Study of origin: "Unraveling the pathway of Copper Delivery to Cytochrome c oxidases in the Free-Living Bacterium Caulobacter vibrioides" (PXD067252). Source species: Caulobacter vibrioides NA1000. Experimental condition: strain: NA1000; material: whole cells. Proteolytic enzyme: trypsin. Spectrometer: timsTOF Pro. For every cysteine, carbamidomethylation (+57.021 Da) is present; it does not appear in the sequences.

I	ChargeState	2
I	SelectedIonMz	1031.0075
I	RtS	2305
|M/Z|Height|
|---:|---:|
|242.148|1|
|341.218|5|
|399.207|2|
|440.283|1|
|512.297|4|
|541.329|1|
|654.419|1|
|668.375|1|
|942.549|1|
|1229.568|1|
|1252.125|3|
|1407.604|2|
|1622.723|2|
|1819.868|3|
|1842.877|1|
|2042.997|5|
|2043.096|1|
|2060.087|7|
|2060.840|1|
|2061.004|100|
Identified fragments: 399.21 y3; 512.30 y4; 668.38 y6; 1407.60 y12; 1819.87 y16; 242.15 b2; 341.22 b3; 440.28 b4; 541.33 b5; 654.42 b6; 2061.00 parent
Shortlist:
#1 LQVVTLDDDCSFGVLHSR [0.90]
Modifications: only the fixed ones
Precursor mass error: +0.4 ppm
Matched intensity: 84%
Bond coverage: 8 of 17